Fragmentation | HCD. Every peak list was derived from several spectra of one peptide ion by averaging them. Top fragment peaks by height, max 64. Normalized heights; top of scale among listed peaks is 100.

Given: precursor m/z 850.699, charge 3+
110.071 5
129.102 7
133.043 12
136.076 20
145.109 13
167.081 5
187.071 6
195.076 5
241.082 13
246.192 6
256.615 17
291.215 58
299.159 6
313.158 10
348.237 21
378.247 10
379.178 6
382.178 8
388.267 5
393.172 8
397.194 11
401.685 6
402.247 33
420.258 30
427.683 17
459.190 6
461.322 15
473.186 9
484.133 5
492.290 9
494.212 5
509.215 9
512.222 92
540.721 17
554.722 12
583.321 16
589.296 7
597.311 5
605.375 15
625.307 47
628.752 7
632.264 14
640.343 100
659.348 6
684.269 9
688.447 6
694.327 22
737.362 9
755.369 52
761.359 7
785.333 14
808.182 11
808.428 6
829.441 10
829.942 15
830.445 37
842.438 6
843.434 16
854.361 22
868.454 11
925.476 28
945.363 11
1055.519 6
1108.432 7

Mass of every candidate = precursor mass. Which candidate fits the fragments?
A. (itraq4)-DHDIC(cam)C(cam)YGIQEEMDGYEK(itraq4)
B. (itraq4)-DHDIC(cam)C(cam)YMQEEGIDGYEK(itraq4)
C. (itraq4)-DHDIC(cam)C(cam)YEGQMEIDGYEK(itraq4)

Which one? B, (itraq4)-DHDIC(cam)C(cam)YMQEEGIDGYEK(itraq4).

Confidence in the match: very strong
Ions assigned:
110.071	immonium H
133.043	immonium C(cam)
136.076	immonium Y
145.109	whole tag
187.071	internal EG
256.615	b3^2
291.215	y1
313.158	b4^2
393.172	b5^2
397.194	b2
402.247	y2-18
420.258	y2
473.186	b6^2
484.133	internal C(cam)C(cam)Y
494.212	b3-18
512.222	b3
554.722	b7^2
583.321	y3
597.311	a4
625.307	b4
640.343	y4
684.269	b9^2
737.362	y5-18
755.369	y5
785.333	b5
868.454	y6
925.476	y7
945.363	b6
1108.432	b7